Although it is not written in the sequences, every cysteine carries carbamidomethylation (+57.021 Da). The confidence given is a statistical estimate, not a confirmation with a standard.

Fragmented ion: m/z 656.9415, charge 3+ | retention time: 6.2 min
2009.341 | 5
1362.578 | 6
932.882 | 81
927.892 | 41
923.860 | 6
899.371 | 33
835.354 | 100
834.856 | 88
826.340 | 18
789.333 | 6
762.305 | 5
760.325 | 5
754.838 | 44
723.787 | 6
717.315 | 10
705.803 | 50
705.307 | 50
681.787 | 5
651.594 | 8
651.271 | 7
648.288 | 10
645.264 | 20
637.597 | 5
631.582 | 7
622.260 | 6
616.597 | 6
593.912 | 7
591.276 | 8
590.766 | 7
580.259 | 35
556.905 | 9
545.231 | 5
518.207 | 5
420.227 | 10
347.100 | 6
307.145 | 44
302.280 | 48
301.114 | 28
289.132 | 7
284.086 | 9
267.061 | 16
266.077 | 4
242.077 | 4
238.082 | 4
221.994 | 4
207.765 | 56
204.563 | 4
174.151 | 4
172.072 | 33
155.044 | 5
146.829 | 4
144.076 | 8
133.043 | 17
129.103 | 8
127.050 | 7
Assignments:
307.15  y2 +CK
420.23  y3 +I
580.26  y4 +C
717.32  y5 +H
590.77  y9²⁺
648.29  y10²⁺ +D
705.31  y11²⁺ +N
754.84  y12²⁺ +V
834.86  y13²⁺ +C
556.91  y13³⁺
899.37  y14²⁺ +E
927.89  y15²⁺ +G
172.07  b2 +NG
301.11  b3 +E
545.23  b10²⁺
129.10  y1-H2O
289.13  y2-H2O
826.34  y13-NH3²⁺
155.04  b2-NH3
284.09  b3-NH3
144.08  a2
651.27  precursor-NH3³⁺
347.10  int GEC
133.04  imm(C(cam))
705.80  y11²⁺ M+1
835.35  y13²⁺ M+1
Best candidate: NGECVNDRGSYHCICK - 99%
Modifications: only the fixed ones
Chemical formula: C77H121N27O28S3
Backbone bonds with an ion: 12 of 15
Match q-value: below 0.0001
From protein: Fibrillin-1 (FBN1, P35555)
Location: 2415-2430
Species: Homo sapiens
Observed mass: 1967.803 Da
Stretches of unproven order: R8-S10, C15-K16

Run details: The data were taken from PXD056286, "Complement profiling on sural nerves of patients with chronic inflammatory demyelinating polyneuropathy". The specimen is from Homo sapiens. The sample: material: sural nerve. enzyme=trypsin. Precursors were fragmented using HCD; instrument: Q Exactive HF.